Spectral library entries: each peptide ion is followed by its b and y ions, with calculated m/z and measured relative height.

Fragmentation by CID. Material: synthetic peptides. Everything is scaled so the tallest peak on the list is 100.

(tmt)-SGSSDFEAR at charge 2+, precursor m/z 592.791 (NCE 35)
175.119 ... 5 (y1+) / 246.156 ... 56 (y2+) / 317.202 ... 3 (b1+) / 374.224 ... 2 (b2+) / 375.199 ... 1 (y3+) /
461.256 ... 3 (b3+) / 522.267 ... 83 (y4+) / 548.288 ... 4 (b4+) / 637.294 ... 1 (y5+) / 663.315 ... 100 (b5+) /
724.326 ... 2 (y6+) / 810.383 ... 11 (b6+) / 811.358 ... 4 (y7+) / 868.380 ... 6 (y8+) / 939.426 ... 83 (b7+) /
1010.463 ... 14 (b8+)

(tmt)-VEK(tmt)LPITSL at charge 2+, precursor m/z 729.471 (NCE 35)
320.182 ... 3 (y3+) / 329.239 ... 9 (b1+) / 458.281 ... 17 (b2+) / 464.815 ... 50 (b4++) / 500.834 ... 1 (y7++) /
513.342 ... 25 (b5++) / 530.318 ... 17 (y5+) / 569.884 ... 100 (b6++) / 620.407 ... 92 (b7++) / 643.403 ... 5 (y6+) /
663.924 ... 58 (b8++) / 815.539 ... 17 (b3+) / 928.623 ... 41 (b4+) / 1000.660 ... 16 (y7+) / 1129.703 ... 16 (y8+) /
1138.760 ... 7 (b6+) / 1239.808 ... 2 (b7+)

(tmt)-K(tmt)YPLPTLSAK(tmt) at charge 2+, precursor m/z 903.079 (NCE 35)
376.276 ... 19 (y1+) / 447.313 ... 14 (y2+) / 534.345 ... 23 (y3+) / 579.868 ... 4 (b6++) / 587.428 ... 81 (b1+) /
609.868 ... 1 (y9++) / 636.410 ... 4 (b7++) / 647.429 ... 10 (y4+) / 679.926 ... 5 (b8++) / 715.445 ... 2 (b9++) /
748.477 ... 3 (y5+) / 750.491 ... 69 (b2+) / 845.529 ... 74 (y6+) / 847.544 ... 8 (b3+) / 958.613 ... 6 (y7+) /
960.628 ... 49 (b4+) / 1055.666 ... 100 (y8+) / 1057.681 ... 3 (b5+) / 1158.729 ... 7 (b6+) / 1218.729 ... 61 (y9+) /
1271.813 ... 14 (b7+) / 1358.845 ... 8 (b8+) / 1429.882 ... 13 (b9+)

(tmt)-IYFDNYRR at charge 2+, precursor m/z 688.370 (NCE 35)
343.254 ... 12 (b1+) / 506.318 ... 9 (b2+) / 517.246 ... 4 (y7++) / 601.314 ... 46 (b7++) / 608.326 ... 61 (y4+) /
653.386 ... 7 (b3+) / 723.353 ... 3 (y5+) / 768.413 ... 100 (b4+) / 870.422 ... 1 (y6+) / 882.456 ... 4 (b5+) /
1033.485 ... 7 (y7+) / 1045.519 ... 7 (b6+) / 1201.620 ... 64 (b7+)

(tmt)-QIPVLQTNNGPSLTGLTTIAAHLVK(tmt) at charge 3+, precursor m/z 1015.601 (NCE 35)
358.229 ... 22 (b1+) / 363.247 ... 3 (y4++) / 376.276 ... 59 (y1+) / 398.766 ... 5 (y5++) / 434.284 ... 5 (y6++) /
471.313 ... 55 (b2+) / 475.344 ... 38 (y2+) / 490.826 ... 3 (y7++) / 541.350 ... 7 (y8++) / 568.366 ... 5 (b3+) /
588.428 ... 47 (y3+) / 591.874 ... 7 (y9++) / 667.434 ... 48 (b4+) / 676.927 ... 9 (y11++) / 725.487 ... 60 (y4+) /
727.451 ... 14 (y12++) / 780.518 ... 36 (b5+) / 783.993 ... 5 (y13++) / 796.524 ... 62 (y5+) / 827.509 ... 17 (y14++) /
867.561 ... 72 (y6+) / 876.035 ... 24 (y15++) / 904.546 ... 28 (y16++) / 908.577 ... 57 (b6+) / 961.567 ... 29 (y17++) /
980.645 ... 33 (y7+) / 1018.589 ... 3 (y18++) / 1069.113 ... 10 (y19++) / 1081.693 ... 31 (y8+) / 1123.667 ... 26 (b8+) /
1133.142 ... 16 (y20++) / 1182.741 ... 38 (y9+) / 1189.684 ... 14 (y21++) / 1229.187 ... 43 (b22++) / 1237.710 ... 28 (b9+) /
1239.218 ... 14 (y22++) / 1285.729 ... 43 (b23++) / 1287.745 ... 100 (y23++) / 1294.732 ... 24 (b10+) / 1295.825 ... 24 (y10+) /
1335.263 ... 57 (b24++) / 1344.286 ... 17 (y24++) / 1352.846 ... 34 (y11+) / 1391.784 ... 3 (b11+) / 1453.894 ... 26 (y12+) /
1478.816 ... 7 (b12+) / 1566.978 ... 5 (y13+) / 1591.901 ... 16 (b13+) / 1654.010 ... 7 (y14+) / 1692.948 ... 5 (b14+) /
1749.970 ... 3 (b15+) / 1751.063 ... 5 (y15+) / 1808.084 ... 3 (y16+) / 1863.054 ... 5 (b16+) / 1964.101 ... 2 (b17+)